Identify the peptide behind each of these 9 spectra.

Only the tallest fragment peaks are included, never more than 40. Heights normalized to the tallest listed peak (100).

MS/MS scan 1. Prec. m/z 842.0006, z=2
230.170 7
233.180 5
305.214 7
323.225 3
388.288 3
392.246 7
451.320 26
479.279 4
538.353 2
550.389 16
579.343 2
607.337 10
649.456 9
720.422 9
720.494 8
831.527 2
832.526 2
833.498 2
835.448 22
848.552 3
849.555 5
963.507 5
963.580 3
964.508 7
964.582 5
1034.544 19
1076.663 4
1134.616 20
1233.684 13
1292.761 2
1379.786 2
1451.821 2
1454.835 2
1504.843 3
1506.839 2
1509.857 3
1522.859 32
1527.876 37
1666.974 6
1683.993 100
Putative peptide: [TMTpro]-SSQIDQAVVK[TMTpro] - 0.99
Modified residues: a TMTpro tag on the N-terminus and a TMTpro tag on K10
Calculated mass: 1681.9860 Da
Precursor mass error: +0.4 ppm
Share of listed intensity explained: 38%
Backbone bonds with an ion: 9 of 9
Source protein: Microtubule-actin cross-linking factor 1 isoform X1 (MACF1, A0A9F2QZF6)
Fragment ions: 451.320 [y1], 835.448 [b5], 1034.544 [b7], 550.389 [y2], 607.337 [b3], 720.422 [b4], 649.456 [y3], 720.494 [y4], 392.246 [b1], 305.214 [cleaved tag], 963.507 [b6], 1076.663 [y7], 479.279 [b2], 848.552 [y5], 963.580 [y6], 579.343 [a3], 832.526 [y5-NH3 13C], 831.527 [y5-NH3]

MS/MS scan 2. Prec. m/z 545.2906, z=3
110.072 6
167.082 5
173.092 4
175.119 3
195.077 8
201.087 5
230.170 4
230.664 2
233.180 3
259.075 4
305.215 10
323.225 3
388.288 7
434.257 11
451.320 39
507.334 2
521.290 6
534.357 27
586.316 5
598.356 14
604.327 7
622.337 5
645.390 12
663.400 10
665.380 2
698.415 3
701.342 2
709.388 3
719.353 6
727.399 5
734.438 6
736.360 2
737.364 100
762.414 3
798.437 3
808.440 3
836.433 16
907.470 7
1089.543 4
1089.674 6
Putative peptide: [TMTpro]-ESTDVAEM[Oxidation]K[TMTpro] - 0.99
Modified residues: a TMTpro tag on the N-terminus, oxidation on M8 and a TMTpro tag on K9
Calculated mass: 1632.8526 Da
Precursor mass error: -1.6 ppm
Share of listed intensity explained: 76%
Backbone bonds with an ion: 8 of 8
Source protein: Protein disulfide-isomerase A4 (PDIA4, A0A9F2PNC5)
Fragment ions: 737.364 [b4], 451.320 [y1], 534.357 [y2-CH4SO], 836.433 [b5], 598.356 [y2], 434.257 [b1], 663.400 [y3-CH4SO], 305.215 [cleaved tag], 907.470 [b6], 604.327 [b3-H2O], 734.438 [y4-CH4SO], 719.353 [b4-H2O], 521.290 [b2], 201.087 [int(AE)], 727.399 [y3], 622.337 [b3], 173.092 [int(AE-CO)], 808.440 [a5], 709.388 [y3-H2O], 798.437 [y4]

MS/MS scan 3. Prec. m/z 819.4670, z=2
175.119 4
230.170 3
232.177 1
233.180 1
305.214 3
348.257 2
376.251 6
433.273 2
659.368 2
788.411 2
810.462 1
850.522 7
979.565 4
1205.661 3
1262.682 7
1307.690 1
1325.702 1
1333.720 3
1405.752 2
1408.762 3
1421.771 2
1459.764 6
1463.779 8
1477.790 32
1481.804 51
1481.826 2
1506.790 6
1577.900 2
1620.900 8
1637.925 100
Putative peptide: [TMTpro]-AGPEEGWK[TMTpro]R - 0.90
Modified residues: a TMTpro tag on the N-terminus and a TMTpro tag on K8
Calculated mass: 1636.9182 Da
Precursor mass error: +0.7 ppm
Share of listed intensity explained: 52%
Backbone bonds with an ion: 5 of 8
Source protein: Titin (TTN, A0A9F5I8Y1)
Fragment ions: 1637.925 [prec], 850.522 [y4], 1262.682 [y8], 376.251 [b1], 175.119 [y1], 979.565 [y5], 1205.661 [y7], 305.214 [cleaved tag], 433.273 [b2], 348.257 [a1], 788.411 [b5], 659.368 [b4], 810.462 [prec-H2O++]

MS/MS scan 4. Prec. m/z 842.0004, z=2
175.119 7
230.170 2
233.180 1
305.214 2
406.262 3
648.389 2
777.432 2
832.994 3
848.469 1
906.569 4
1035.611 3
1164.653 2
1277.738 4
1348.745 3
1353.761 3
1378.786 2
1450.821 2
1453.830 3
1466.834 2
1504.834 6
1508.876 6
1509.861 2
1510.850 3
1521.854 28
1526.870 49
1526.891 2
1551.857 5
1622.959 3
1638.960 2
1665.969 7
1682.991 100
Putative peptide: [TMTpro]-TLEEALK[TMTpro]DR - 0.90
Modified residues: a TMTpro tag on the N-terminus and a TMTpro tag on K7
Calculated mass: 1681.9860 Da
Precursor mass error: +0.2 ppm
Share of listed intensity explained: 52%
Backbone bonds with an ion: 6 of 8
Source protein: MICOS complex subunit MIC60 (IMMT, A0A9F2RAL8)
Fragment ions: 1682.991 [prec], 175.119 [y1], 1508.876 [b8], 906.569 [y5], 1277.738 [y8], 832.994 [prec-H2O++], 406.262 [b1], 1035.611 [y6], 777.432 [b4], 1164.653 [y7], 648.389 [b3], 305.214 [cleaved tag], 848.469 [b5]

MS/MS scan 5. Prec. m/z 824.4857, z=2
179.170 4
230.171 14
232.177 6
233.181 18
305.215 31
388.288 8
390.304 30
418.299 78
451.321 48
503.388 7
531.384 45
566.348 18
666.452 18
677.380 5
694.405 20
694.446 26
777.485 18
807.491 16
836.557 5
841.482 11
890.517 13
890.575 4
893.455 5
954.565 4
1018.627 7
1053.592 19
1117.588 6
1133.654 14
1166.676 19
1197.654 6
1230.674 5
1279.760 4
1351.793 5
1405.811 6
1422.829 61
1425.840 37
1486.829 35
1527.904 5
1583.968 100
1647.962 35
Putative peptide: [TMTpro]-IIYM[Oxidation]IQDK[TMTpro] - 0.99
Modified residues: a TMTpro tag on the N-terminus, oxidation on M4 and a TMTpro tag on K8
Calculated mass: 1646.9563 Da
Precursor mass error: +0.4 ppm
Share of listed intensity explained: 60%
Backbone bonds with an ion: 7 of 7
Source protein: Cell surface glycoprotein MUC18 (MCAM, A0A9F2WK63)
Fragment ions: 418.299 [b1], 451.321 [y1], 531.384 [b2], 1647.962 [prec], 305.215 [cleaved tag], 390.304 [a1], 694.446 [b3], 694.405 [y3], 1053.592 [y6-CH4SO], 1166.676 [y7-CH4SO], 566.348 [y2], 777.485 [b4-CH4SO], 666.452 [a3], 807.491 [y4], 1133.654 [b7-CH4SO], 841.482 [b4], 1018.627 [b6-CH4SO], 503.388 [a2], 1117.588 [y6], 1197.654 [b7], 677.380 [y3-NH3], 1230.674 [y7], 954.565 [b5]

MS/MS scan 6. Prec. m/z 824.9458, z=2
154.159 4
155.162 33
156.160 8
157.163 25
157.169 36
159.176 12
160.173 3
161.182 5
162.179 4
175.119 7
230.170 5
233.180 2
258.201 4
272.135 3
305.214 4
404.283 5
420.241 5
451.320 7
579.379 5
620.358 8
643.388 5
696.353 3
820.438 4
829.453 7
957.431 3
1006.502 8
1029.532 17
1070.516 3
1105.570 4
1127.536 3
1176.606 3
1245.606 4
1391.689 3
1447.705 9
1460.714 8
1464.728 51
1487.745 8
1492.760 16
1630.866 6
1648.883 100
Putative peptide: [TMTpro]-DFETC[Carbamidomethyl]LGAK[TMTpro] - 0.90
Modified residues: a TMTpro tag on the N-terminus, carbamidomethylation on C5 and a TMTpro tag on K9
Calculated mass: 1647.8787 Da
Precursor mass error: -1.0 ppm
Share of listed intensity explained: 30%
Backbone bonds with an ion: 6 of 8
Source protein: Cytoplasmic aconitate hydratase (LOC103055484, A0A9F5J0C0)
Fragment ions: 1648.883 [prec], 451.320 [y1], 579.379 [y3], 420.241 [b1], 305.214 [cleaved tag], 696.353 [b3], 1070.516 [b6], 1127.536 [b7], 957.431 [b5]

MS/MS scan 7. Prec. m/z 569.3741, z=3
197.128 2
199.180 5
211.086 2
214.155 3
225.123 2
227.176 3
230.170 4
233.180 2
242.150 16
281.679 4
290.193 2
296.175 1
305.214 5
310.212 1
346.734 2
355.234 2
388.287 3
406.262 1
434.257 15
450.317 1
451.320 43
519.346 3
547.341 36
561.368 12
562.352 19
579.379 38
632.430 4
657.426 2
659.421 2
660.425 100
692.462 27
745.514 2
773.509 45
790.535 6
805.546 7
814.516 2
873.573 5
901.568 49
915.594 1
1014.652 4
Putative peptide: [TMTpro]-EILLQILQK[TMTpro] - 0.99
Modified residues: a TMTpro tag on the N-terminus and a TMTpro tag on K9
Calculated mass: 1705.0999 Da
Precursor mass error: +0.3 ppm
Share of listed intensity explained: 94%
Backbone bonds with an ion: 8 of 8
Source protein: DnaJ homolog subfamily C member 17 (DNAJC17, A0A9F2QY00)
Fragment ions: 660.425 [b3], 901.568 [b5], 773.509 [b4], 451.320 [y1], 579.379 [y2], 547.341 [b2], 692.462 [y3], 562.352 [y2-NH3], 242.150 [int(LQ)], 434.257 [b1], 561.368 [y2-H2O], 805.546 [y4], 305.214 [cleaved tag], 199.180 [int(IL-CO)], 873.573 [a5], 281.679 [y2-NH3++], 1014.652 [b6], 632.430 [a3], 519.346 [a2], 214.155 [int(LQ-CO)], 227.176 [int(IL)], 745.514 [a4], 355.234 [int(LLQ)], 290.193 [y2++], 346.734 [y3++], 406.262 [a1]

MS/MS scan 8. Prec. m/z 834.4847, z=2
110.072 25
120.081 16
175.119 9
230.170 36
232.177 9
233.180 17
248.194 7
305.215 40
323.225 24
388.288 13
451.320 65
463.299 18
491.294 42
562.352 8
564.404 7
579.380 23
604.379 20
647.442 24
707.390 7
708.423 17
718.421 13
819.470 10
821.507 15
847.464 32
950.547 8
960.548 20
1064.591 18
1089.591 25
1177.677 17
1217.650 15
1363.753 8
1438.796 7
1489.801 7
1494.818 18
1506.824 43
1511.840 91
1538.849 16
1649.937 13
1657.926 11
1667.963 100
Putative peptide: [TMTpro]-WLNELEQK[TMTpro] - 0.99
Modified residues: a TMTpro tag on the N-terminus and a TMTpro tag on K8
Calculated mass: 1666.9540 Da
Precursor mass error: +0.5 ppm
Share of listed intensity explained: 55%
Backbone bonds with an ion: 7 of 7
Source protein: Dystrophin-like (LOC103062955, A0A9F5MVI1)
Fragment ions: 1667.963 [prec], 451.320 [y1], 491.294 [b1], 305.215 [cleaved tag], 847.464 [b4], 1089.591 [b6], 579.380 [y2], 960.548 [b5], 604.379 [b2], 1064.591 [y6], 463.299 [a1], 1177.677 [y7], 708.423 [y3], 821.507 [y4], 1217.650 [b7], 718.421 [b3], 819.470 [a4], 562.352 [y2-NH3], 950.547 [y5]

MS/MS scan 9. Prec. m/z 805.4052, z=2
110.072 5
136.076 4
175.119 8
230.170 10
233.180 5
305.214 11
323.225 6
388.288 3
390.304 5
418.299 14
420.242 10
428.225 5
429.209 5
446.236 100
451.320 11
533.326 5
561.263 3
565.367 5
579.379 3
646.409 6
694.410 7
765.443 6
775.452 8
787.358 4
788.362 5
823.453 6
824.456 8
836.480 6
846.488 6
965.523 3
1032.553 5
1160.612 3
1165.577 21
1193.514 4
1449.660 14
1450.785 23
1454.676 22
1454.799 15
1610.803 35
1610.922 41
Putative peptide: [TMTpro]-LFEEPEDPSSR - 0.99
Modified residues: a TMTpro tag on the N-terminus
Calculated mass: 1608.7956 Da
Precursor mass error: +0.1 ppm
Share of listed intensity explained: 37%
Backbone bonds with an ion: 7 of 10
Fragment ions: 446.236 [y4], 418.299 [b1], 305.214 [cleaved tag], 175.119 [y1], 694.410 [b3], 823.453 [b4], 429.209 [y4-NH3], 390.304 [a1], 565.367 [b2], 428.225 [y4-H2O], 787.358 [y7], 561.263 [y5]

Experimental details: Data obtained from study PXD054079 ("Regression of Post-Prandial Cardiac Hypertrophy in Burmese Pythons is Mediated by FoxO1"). The origin of the sample is Python bivittatus. The protease here was trypsin. The mass spectrometer used for acquisition was Q Exactive HF-X. Fragment m/z values are singly charged equivalents where a charge could be assigned, and as recorded otherwise.